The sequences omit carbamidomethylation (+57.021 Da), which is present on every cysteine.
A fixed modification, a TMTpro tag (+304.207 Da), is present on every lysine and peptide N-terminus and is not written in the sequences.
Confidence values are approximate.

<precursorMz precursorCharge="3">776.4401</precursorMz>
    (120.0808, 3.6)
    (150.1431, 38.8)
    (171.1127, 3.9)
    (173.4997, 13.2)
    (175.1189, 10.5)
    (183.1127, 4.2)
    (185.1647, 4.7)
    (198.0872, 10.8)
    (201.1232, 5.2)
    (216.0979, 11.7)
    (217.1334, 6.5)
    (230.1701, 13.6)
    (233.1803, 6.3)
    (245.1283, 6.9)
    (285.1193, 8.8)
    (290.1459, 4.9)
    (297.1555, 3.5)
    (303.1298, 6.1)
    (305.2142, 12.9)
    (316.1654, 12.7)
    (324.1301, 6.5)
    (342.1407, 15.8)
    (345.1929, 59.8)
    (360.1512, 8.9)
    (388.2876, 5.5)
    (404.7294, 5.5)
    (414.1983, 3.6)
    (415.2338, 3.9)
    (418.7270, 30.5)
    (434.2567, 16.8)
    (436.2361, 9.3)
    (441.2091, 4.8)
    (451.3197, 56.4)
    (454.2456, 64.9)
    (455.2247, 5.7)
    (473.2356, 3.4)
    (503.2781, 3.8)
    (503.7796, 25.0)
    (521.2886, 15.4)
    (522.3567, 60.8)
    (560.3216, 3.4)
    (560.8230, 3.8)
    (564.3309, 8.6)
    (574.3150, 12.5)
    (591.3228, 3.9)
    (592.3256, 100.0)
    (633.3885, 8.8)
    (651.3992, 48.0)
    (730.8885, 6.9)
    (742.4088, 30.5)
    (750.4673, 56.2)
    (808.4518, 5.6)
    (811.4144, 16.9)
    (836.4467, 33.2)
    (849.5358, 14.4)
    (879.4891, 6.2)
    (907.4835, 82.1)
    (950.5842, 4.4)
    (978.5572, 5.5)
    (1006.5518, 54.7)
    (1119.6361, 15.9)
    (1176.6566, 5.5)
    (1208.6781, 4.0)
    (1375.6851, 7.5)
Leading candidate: ESAPFAVIGSNTVVEAK
P(correct): 0.99
Chemical formula: C92[13C]14H173N21[15N]4O32; Calculated mass: 2326.3030 Da; Backbone bonds with an ion: 14 of 16; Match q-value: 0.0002; Observed mass: 2326.298 Da; Stretches of unproven order: P4-F5, S10-N11
What each peak is:
451.32	y1 +K
522.36	y2 +A
651.40	y3 +E
750.47	y4 +V
849.54	y5 +V
950.58	y6 +T
1208.68	y9 +GSN
434.26	b1 +E
521.29	b2 +S
592.33	b3 +A
836.45	b5 +PF
907.48	b6 +A
1006.55	b7 +V
1119.64	b8 +I
1176.66	b9 +G
633.39	y3-H2O
503.28	b2-H2O
574.32	b3-H2O
564.33	a3
808.45	a5
879.49	a6
978.56	a7
171.11	internal AV
183.11	internal TV-H2O
198.09	internal NT-H2O
201.12	internal TV
216.10	internal NT
217.13	internal PF-CO
245.13	internal PF
285.12	internal SNT-H2O
303.13	internal SNT
316.17	internal APF
360.15	internal GSNT
415.23	internal PFAV
120.08	immonium F
305.21	whole tag

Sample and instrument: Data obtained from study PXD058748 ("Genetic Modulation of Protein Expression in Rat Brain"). Taxon: Rattus norvegicus. Recorded for this sample: material: whole brain. Digestion: trypsin. Mass spectrometer Orbitrap Fusion, fragmentation HCD.